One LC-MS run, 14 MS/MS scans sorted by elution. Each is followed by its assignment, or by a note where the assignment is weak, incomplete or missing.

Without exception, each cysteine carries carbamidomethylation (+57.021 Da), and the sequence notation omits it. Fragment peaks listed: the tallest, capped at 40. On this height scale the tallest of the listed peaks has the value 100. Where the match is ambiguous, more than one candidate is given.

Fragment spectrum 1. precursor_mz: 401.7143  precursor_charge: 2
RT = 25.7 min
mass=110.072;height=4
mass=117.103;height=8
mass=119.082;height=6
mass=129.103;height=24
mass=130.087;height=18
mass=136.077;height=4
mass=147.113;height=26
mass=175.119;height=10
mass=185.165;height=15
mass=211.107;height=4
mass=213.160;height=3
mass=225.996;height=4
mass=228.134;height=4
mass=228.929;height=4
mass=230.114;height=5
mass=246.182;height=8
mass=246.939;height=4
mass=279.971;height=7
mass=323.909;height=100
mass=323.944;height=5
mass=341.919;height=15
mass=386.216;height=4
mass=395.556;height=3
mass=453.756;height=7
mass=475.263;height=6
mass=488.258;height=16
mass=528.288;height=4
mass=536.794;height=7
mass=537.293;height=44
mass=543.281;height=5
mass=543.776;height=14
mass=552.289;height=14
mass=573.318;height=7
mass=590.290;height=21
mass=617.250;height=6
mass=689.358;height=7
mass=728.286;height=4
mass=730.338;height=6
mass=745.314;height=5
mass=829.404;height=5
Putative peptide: none found

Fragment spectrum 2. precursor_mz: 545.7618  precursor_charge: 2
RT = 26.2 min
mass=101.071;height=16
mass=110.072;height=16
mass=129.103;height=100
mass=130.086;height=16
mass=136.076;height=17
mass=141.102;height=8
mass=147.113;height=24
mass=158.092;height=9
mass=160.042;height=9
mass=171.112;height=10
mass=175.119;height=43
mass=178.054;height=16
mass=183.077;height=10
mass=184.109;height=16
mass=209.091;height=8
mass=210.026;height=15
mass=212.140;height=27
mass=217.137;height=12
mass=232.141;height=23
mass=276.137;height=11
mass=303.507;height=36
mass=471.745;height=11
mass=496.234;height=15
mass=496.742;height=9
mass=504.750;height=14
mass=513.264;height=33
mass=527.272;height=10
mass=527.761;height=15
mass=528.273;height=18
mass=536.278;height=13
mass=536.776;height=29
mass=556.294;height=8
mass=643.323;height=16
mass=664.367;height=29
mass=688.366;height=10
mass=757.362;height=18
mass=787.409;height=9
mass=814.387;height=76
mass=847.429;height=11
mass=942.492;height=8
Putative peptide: M(ox)KGNSFYAR via the M+1 peak (near certain, 99%)
Modified residues: oxidation on M1; From protein: Succinate dehydrogenase cytochrome b558 subunit (KB449_05215, A0ABT6TEF5)
Identified fragments:
  136.076 immonium Y
  158.092 y1-NH3
  175.119 y1
  212.140 b2-CH4SO
  276.137 b2
  471.745 y8^2
  513.264 precursor-CH4SO^2
  556.294 y4
  643.323 y5
  757.362 y6
  814.387 y7
  942.492 y8

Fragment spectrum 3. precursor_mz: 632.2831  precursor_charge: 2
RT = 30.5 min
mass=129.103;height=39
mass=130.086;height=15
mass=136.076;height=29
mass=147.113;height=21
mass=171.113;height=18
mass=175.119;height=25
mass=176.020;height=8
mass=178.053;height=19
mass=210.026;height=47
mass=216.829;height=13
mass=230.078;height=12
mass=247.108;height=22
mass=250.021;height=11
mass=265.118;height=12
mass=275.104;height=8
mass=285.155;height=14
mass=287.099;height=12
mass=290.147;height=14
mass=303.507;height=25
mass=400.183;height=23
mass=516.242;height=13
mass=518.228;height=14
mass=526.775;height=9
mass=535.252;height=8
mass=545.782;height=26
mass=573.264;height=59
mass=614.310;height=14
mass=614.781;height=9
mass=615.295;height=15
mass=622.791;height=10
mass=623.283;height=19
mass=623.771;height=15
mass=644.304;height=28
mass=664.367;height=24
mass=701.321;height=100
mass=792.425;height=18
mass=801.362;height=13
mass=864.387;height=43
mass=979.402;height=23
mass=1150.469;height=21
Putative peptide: unassigned

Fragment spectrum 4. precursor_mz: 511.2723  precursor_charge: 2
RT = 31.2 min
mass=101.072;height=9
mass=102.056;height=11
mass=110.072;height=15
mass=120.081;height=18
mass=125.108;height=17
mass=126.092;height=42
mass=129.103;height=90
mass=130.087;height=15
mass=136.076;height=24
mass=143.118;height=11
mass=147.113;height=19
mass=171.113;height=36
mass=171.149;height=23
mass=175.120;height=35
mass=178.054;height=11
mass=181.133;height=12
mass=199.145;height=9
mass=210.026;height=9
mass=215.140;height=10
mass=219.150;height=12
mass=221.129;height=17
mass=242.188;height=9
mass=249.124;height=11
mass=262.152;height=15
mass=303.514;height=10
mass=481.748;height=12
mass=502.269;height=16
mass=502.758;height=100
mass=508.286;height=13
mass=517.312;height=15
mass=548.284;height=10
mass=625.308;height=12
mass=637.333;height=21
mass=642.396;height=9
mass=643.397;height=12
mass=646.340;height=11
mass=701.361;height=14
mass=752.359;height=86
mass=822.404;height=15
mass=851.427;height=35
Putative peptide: (ac)-KVDEAVYR (very likely, 90%)
Modified residues: acetylation on the N-terminus; Precursor mass error: +5.9 ppm; From protein: BMP family ABC transporter substrate-binding protein (KB449_10020, A0ABT6TEX5)
Identified fragments:
  102.056 immonium E
  136.076 immonium Y
  143.118 a1
  171.113 b1
  175.120 y1
  242.188 a2
  502.269 precursor-H2O^2
  502.758 precursor-NH3^2
  508.286 y4
  637.333 y5
  752.359 y6
  851.427 y7

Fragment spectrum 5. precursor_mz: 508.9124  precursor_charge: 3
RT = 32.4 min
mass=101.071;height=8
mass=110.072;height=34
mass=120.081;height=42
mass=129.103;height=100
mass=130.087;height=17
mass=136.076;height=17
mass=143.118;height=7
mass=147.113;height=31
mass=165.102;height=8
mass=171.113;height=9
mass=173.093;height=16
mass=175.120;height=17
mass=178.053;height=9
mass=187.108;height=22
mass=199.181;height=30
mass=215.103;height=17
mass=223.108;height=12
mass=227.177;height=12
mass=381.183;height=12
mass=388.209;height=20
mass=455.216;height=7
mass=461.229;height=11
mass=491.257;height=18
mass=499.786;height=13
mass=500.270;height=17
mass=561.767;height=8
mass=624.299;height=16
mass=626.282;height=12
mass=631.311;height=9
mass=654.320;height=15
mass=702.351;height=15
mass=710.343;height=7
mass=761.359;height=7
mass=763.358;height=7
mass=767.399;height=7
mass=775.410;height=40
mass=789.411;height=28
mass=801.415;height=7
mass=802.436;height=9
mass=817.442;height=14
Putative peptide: SGKEDVFHYEGGAK via the M+1 peak (very likely, 90%)
Modified residues: none; From protein: DNA topoisomerase (ATP-hydrolyzing) (parE, A0ABT6TGY6)
Identified fragments:
  110.072 immonium H
  120.081 immonium F
  129.103 y1-H2O
  130.087 y1-NH3
  136.076 immonium Y
  147.113 y1
  381.183 y7^2
  461.229 y5
  561.767 y10^2
  624.299 y6
  626.282 y11^2
  710.343 y13-NH3^2
  761.359 y7
  763.358 b7

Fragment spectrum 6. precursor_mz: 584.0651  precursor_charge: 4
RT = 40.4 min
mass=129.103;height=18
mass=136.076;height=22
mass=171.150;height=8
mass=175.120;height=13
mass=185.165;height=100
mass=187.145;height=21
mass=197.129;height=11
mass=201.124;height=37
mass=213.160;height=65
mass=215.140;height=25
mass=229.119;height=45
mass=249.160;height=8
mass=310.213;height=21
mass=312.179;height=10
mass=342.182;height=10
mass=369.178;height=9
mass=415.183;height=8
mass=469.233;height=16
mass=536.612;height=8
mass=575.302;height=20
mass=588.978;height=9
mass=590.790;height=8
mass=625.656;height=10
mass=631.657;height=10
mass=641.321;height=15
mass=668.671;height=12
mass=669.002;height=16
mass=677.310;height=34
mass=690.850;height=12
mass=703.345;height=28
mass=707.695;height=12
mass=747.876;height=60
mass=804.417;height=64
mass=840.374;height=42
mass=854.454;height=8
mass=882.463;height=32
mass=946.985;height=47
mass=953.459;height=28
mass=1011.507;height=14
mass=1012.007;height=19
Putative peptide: no peptide assigned

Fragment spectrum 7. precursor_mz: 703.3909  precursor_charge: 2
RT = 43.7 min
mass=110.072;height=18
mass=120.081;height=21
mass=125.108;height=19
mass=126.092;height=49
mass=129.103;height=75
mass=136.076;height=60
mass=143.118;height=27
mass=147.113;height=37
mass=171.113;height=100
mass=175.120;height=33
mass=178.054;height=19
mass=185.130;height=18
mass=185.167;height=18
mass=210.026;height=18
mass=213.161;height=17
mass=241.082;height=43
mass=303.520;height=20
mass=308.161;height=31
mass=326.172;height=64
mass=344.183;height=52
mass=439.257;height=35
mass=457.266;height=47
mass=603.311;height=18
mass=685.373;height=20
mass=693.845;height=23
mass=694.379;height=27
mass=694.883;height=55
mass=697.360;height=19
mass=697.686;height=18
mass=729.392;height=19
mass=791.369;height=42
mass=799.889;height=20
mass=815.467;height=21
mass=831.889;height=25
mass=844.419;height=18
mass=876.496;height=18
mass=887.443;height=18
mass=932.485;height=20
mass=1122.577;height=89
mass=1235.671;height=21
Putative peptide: (ac)-KISGYGQQLLEK (toss-up, 40%)
Identified fragments:
  129.103 y1-H2O
  136.076 immonium Y
  143.118 a1
  147.113 y1
  171.113 b1
  694.379 precursor-H2O^2
  694.883 precursor-NH3^2
  815.467 y7
  887.443 b8-NH3
  1122.577 y10
  1235.671 y11

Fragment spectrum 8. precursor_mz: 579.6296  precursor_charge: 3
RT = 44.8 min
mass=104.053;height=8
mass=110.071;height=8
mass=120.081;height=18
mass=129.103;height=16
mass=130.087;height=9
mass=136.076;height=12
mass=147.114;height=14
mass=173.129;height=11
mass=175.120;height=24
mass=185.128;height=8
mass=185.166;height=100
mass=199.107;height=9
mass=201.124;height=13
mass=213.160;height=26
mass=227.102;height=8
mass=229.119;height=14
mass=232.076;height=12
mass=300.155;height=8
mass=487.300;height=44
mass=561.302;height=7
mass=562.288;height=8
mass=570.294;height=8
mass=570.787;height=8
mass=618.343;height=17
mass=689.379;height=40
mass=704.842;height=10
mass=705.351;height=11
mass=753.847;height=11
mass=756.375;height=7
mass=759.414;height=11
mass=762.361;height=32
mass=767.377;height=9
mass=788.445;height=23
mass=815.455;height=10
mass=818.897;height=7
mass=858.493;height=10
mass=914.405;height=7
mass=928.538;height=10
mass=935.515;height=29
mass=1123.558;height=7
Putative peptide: VIDGNNGMFVAMPSKR via the M+1 peak (near certain, 99%)
Modified residues: none
Identified fragments:
  104.053 immonium M
  120.081 immonium F
  175.120 y1
  185.166 a2
  201.124 int. ID-CO
  213.160 b2
  229.119 int. ID
  487.300 y4
  562.288 y10^2
  618.343 y5
  689.379 y6
  704.842 y13^2
  753.847 y14-NH3^2
  762.361 y14^2
  788.445 y7
  818.897 y15^2
  935.515 y8
  1123.558 y10

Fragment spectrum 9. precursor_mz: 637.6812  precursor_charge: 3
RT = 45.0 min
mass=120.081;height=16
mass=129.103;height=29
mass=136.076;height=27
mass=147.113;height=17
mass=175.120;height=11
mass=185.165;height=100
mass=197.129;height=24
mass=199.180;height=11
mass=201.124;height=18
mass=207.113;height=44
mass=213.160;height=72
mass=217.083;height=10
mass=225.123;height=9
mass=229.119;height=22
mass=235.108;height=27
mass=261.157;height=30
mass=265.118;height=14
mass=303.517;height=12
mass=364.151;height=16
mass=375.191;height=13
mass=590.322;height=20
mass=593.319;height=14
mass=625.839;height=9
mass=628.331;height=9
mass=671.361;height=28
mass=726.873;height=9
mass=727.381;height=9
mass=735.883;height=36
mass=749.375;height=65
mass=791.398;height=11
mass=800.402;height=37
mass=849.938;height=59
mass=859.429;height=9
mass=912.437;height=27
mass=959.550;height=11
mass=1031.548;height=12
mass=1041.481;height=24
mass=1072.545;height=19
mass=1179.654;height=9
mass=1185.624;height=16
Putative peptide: LVVEEGVINVERPSD(me)NK (toss-up, 45%); LVVEEGVINVE(me)RPSDNK (long shot, 25%); LVVEEGVINVER(me)PSDNK (long shot, 15%)
The doubt is over which residue is modified.
From protein: Large ribosomal subunit protein uL6 (rplF, A0ABT6TAR1)
Identified fragments under the best match:
  129.103 y1-H2O
  147.113 y1
  185.165 a2
  201.124 int. VE-CO
  213.160 b2
  217.083 int. SD(me)
  229.119 int. VE
  261.157 y2
  593.319 y10^2
  671.361 y12^2
  726.873 y13-H2O^2
  727.381 y13-H2O^2 13C
  735.883 y13^2
  791.398 y14-H2O^2
  800.402 y14^2
  849.938 y15^2
  859.429 y7
  1072.545 y9
  1185.624 y10

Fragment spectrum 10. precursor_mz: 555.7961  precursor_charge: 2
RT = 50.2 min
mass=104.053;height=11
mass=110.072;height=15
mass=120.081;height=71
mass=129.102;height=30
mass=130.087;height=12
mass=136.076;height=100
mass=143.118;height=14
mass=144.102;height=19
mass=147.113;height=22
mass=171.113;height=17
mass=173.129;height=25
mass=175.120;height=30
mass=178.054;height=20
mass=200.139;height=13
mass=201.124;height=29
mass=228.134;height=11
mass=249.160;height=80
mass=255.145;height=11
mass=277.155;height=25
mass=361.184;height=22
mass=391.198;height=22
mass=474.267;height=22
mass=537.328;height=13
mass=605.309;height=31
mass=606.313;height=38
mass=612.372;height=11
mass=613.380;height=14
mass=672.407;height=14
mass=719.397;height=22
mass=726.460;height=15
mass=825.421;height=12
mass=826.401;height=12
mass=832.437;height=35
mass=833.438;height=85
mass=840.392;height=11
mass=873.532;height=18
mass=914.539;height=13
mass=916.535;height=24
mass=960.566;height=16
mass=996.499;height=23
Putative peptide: LYNLMIGER via the M+2 peak (very likely, 90%)
Modified residues: none
Identified fragments:
  104.053 immonium M
  136.076 immonium Y
  175.120 y1
  249.160 a2
  277.155 b2
  361.184 y3
  391.198 b3
  474.267 y4
  605.309 y5
  606.313 y5 13C
  832.437 y7
  833.438 y7 13C

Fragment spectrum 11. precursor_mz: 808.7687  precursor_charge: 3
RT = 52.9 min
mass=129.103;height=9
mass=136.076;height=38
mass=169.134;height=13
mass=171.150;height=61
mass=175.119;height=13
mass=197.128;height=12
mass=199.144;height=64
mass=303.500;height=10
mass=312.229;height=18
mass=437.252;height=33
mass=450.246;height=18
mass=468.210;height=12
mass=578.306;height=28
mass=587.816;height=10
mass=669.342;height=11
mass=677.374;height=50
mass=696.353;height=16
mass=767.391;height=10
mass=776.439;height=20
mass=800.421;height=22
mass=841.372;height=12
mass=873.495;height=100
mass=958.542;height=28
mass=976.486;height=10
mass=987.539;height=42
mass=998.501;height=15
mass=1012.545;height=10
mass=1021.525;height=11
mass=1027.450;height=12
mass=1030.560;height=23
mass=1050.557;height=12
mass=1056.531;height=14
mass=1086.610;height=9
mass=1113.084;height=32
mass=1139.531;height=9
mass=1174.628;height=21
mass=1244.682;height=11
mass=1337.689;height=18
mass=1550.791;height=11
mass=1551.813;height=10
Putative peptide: VVLANNPSHLEYVNPVVQGFAR via the M+1 peak (near certain, 99%)
Modified residues: none; From protein: 2-oxoglutarate dehydrogenase E1 component (odhA, A0ABT6TET2)
Identified fragments:
  136.076 immonium Y
  169.134 int. PV-CO
  171.150 a2
  175.119 y1
  197.128 int. PV
  199.144 b2
  312.229 b3
  437.252 y8^2
  450.246 y4
  578.306 y5
  587.816 b11^2
  669.342 b12^2
  677.374 y6
  767.391 b14-NH3^2
  776.439 y7
  873.495 y8
  987.539 y9
  1056.531 y19^2
  1086.610 y10
  1113.084 y20^2
  1174.628 b11
  1337.689 b12
  1550.791 b14

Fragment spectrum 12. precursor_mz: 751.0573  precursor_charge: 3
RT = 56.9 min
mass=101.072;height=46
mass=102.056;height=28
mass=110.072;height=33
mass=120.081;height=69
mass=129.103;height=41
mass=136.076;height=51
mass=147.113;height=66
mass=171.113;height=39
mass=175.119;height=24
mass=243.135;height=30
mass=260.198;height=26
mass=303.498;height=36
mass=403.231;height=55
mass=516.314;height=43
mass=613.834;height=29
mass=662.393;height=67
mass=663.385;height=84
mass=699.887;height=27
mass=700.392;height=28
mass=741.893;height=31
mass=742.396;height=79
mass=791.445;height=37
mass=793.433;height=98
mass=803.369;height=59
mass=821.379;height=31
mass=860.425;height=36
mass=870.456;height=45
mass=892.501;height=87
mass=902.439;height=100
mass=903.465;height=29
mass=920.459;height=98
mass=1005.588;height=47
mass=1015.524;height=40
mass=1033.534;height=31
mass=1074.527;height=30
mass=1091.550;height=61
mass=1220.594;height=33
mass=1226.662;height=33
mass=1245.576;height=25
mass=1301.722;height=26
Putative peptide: YIHTGGIQSCQLVMGMTLLK via the M+1 peak (very likely, 90%)
Modified residues: only the fixed ones; From protein: 4-deoxy-L-threo-5-hexosulose-uronate ketol-isomerase (kduI, A0ABT6TNP7)
Identified fragments:
  101.072 immonium Q
  110.072 immonium H
  129.103 y1-H2O
  136.076 immonium Y
  147.113 y1
  260.198 y2
  662.393 y6
  742.396 b7
  793.433 y7
  870.456 b8
  892.501 y8
  1005.588 y9
  1245.576 b11

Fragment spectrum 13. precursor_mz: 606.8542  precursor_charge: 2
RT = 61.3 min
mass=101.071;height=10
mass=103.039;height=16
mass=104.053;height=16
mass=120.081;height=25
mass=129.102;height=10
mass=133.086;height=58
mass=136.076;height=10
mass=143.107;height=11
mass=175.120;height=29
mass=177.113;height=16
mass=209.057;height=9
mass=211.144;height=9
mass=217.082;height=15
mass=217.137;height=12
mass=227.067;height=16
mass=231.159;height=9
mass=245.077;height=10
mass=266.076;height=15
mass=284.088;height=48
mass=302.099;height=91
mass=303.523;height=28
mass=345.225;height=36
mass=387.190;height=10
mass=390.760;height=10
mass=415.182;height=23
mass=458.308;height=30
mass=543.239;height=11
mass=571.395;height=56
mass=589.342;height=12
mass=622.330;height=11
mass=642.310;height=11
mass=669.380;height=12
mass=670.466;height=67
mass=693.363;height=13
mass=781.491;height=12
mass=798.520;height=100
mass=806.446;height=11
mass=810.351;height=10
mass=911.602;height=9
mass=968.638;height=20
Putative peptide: (ac)-DSGLQVIIGLR (very likely, 85%)
Modified residues: acetylation on the N-terminus; Precursor mass error: +5.3 ppm; From protein: Ketol-acid reductoisomerase (NADP(+)) (ilvC, A0ABT6TK08)
Identified fragments:
  101.071 immonium Q
  175.120 y1
  217.082 a2
  227.067 b2-H2O
  245.077 b2
  284.088 b3-H2O
  302.099 b3
  345.225 y3
  387.190 a4
  415.182 b4
  458.308 y4
  543.239 b5
  571.395 y5
  642.310 b6
  670.466 y6
  781.491 y7-NH3
  798.520 y7
  911.602 y8
  968.638 y9

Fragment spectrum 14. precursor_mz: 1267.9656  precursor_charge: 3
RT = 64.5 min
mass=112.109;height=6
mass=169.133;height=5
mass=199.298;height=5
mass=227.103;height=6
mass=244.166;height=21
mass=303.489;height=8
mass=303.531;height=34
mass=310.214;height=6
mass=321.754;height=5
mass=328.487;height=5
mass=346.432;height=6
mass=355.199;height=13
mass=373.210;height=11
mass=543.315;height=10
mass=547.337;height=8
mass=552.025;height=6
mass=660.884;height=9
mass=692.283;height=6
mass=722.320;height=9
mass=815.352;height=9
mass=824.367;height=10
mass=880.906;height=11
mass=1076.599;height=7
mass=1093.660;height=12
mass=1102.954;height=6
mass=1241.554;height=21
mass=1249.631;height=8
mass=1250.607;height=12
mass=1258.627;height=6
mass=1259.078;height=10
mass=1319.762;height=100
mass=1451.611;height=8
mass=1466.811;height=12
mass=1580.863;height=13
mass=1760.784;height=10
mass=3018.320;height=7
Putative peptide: DTTTGDTLCDEKNPVILESMNFPEPVIQLAVEPK via the M+1 peak (very likely, 90%)
Modified residues: only the fixed ones
Identified fragments:
  227.103 int. PE
  244.166 y2
  310.214 int. PVI
  355.199 y3-H2O
  373.210 y3
  543.315 y5
  547.337 y10^2
  692.283 b7
  815.352 b15-H2O^2
  824.367 b15^2
  880.906 b16^2
  1093.660 y10
  1241.554 b22^2
  1319.762 y12
  1451.611 b13
  1466.811 y13
  1580.863 y14
  1760.784 b16

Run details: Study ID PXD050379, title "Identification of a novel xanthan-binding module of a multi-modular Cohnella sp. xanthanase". Species of origin: Cohnella sp. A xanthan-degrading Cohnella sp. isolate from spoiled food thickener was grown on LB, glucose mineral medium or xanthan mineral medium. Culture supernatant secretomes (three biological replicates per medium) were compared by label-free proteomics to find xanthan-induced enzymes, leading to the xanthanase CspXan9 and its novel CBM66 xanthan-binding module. Experimental condition: strain: 56 VKM B-36720; genome: JAZDQE000000000; material: culture supernatant (secretome); extract: in-gel tryptic digest. Cleaved with trypsin. Instrument: Q Exactive HF (fragmentation by HCD).